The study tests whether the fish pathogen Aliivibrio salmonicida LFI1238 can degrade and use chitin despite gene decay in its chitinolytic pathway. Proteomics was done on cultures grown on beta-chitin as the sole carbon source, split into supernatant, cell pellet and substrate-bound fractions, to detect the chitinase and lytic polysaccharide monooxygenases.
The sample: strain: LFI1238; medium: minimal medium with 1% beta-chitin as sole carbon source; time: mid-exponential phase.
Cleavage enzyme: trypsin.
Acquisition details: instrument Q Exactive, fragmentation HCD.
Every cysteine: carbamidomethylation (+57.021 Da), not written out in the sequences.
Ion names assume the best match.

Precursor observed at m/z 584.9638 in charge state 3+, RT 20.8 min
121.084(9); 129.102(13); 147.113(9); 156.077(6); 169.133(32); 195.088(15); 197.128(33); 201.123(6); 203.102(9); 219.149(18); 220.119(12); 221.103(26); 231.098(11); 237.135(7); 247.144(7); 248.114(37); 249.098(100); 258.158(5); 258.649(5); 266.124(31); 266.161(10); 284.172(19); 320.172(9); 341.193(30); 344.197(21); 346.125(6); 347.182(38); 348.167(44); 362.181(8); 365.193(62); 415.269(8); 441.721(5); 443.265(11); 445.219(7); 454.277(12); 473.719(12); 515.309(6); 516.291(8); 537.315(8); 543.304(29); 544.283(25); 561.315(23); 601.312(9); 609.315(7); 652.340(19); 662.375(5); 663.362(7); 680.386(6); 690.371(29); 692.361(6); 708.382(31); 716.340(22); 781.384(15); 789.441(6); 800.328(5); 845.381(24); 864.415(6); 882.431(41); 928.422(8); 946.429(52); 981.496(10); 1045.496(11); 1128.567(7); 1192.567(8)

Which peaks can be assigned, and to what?
147.113 -> y1; 284.172 -> y2; 341.193 -> y3; 454.277 -> y4; 601.312 -> y5; 716.340 -> y6; 845.381 -> y7; 946.429 -> y8; 473.719 -> y8 2+; 1045.496 -> y9; 1192.567 -> y10; 266.124 -> b2; 365.193 -> b3; 561.315 -> b5; 708.382 -> b6; 129.102 -> y1-H2O; 266.161 -> y2-H2O; 537.315 -> y5-CH4SO; 652.340 -> y6-CH4SO; 781.384 -> y7-CH4SO; 882.431 -> y8-CH4SO; 928.422 -> y8-H2O; 441.721 -> y8-CH4SO 2+; 981.496 -> y9-CH4SO; 1128.567 -> y10-CH4SO; 248.114 -> b2-H2O; 249.098 -> b2-NH3; 347.182 -> b3-H2O; 348.167 -> b3-NH3; 445.219 -> b4-NH3; 543.304 -> b5-H2O; 544.283 -> b5-NH3; 690.371 -> b6-H2O; 789.441 -> b7-H2O; 680.386 -> a6; 169.133 -> internal VP-CO; 195.088 -> internal GH; 197.128 -> internal VP; 201.123 -> internal VT; 203.102 -> internal TE-CO; 219.149 -> internal VF-CO; 231.098 -> internal TE; 237.135 -> internal HV; 247.144 -> internal VF; 344.197 -> internal PVF; 346.125 -> internal TED; 443.265 -> internal VPVF

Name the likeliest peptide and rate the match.
1) QHVPVFVTEDM[+15.9949]IGHK: very high

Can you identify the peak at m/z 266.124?
The peak at m/z 266.124 is assigned to b2, which represents the first 2 residues (QH), charge 1+.